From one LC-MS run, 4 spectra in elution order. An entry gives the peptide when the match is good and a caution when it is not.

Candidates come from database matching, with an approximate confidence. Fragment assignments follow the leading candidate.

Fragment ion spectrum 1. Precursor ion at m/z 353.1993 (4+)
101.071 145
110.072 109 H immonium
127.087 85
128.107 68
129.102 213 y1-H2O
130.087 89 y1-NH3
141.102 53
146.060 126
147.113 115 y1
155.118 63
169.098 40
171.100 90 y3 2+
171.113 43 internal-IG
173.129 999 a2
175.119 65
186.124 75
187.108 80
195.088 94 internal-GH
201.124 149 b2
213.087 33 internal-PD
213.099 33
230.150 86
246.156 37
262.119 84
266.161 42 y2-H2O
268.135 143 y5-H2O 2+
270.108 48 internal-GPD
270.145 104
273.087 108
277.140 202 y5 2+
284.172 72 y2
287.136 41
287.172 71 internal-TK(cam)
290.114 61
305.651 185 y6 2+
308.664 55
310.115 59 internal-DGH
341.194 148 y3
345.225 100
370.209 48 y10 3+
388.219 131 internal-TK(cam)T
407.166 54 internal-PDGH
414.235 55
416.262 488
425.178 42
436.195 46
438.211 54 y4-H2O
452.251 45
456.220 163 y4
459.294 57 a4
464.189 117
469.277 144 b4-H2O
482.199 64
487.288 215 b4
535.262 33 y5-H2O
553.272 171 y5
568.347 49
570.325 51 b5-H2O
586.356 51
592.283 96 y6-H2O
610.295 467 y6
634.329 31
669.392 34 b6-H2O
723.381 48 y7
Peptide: TVTK(cam)TVIGPDGHK - 0.70

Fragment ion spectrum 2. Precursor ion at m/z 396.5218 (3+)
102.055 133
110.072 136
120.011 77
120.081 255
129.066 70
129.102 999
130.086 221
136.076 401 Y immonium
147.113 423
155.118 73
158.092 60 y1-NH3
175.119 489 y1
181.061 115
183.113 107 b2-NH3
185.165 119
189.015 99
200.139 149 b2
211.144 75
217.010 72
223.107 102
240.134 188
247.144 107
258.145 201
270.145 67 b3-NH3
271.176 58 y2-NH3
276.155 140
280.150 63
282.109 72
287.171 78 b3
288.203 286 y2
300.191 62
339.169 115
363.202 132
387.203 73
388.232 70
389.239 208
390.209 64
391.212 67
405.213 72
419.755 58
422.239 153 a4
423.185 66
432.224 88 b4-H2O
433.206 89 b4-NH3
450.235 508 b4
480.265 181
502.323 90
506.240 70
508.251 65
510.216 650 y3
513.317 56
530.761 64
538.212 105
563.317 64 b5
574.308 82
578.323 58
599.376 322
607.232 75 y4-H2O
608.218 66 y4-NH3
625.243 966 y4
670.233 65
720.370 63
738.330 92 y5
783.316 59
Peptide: KASYLDC(cys)IR - 0.90
Cleavages seen: 7 of 8

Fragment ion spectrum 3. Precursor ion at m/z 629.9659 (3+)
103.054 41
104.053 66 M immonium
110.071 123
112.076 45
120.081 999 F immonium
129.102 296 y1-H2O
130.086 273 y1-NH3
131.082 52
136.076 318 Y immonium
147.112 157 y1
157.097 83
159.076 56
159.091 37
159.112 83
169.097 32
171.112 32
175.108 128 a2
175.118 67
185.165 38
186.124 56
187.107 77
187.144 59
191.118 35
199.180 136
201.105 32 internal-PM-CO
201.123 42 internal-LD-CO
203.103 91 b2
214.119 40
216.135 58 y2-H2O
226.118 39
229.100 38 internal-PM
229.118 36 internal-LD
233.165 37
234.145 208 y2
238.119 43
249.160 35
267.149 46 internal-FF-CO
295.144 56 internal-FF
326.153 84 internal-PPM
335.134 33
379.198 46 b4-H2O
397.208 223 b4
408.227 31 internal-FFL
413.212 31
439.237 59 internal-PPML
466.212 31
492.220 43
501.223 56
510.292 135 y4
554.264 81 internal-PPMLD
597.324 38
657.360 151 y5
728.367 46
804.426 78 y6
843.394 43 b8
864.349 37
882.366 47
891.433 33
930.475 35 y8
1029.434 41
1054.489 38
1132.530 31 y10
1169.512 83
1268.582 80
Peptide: TTPPMLDSDGS(-h2o)FFLYSK - 0.30; else TTPPMLDSD(-h2o)GSFFLYSK - 0.20; else TTPPMLDS(-h2o)DGSFFLYSK - 0.20; else TTPPMLD(-h2o)SDGSFFLYSK - 0.15
The doubt is over which residue is modified.

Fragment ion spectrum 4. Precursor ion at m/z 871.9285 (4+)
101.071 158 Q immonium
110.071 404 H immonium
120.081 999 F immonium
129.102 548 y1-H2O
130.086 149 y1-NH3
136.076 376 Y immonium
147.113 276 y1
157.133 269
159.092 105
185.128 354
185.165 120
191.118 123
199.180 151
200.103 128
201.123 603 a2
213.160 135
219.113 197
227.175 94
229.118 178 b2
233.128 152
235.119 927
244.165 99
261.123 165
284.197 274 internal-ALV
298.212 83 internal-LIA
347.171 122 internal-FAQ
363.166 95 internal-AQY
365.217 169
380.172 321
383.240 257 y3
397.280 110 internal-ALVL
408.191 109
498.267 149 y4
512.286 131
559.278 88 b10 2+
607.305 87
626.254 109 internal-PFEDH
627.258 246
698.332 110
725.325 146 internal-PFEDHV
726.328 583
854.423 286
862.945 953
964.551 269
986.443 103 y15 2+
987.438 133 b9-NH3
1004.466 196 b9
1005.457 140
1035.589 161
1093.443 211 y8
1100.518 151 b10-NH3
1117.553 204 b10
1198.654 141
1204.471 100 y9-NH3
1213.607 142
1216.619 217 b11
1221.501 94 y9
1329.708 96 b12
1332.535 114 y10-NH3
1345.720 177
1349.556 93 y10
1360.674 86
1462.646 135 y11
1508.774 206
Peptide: DLGEENFKALVLIAFAQYLQQC(cys)PFEDHVK - 0.35

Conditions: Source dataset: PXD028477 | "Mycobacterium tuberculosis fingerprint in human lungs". The study covers Homo sapiens and Mycobacterium tuberculosis H37Rv. Sample conditions: material: exhaled breath condensate; extract: total protein, trypsin digest. Proteins were cut into peptides with trypsin. Analysis was carried out on Q Exactive HF-X.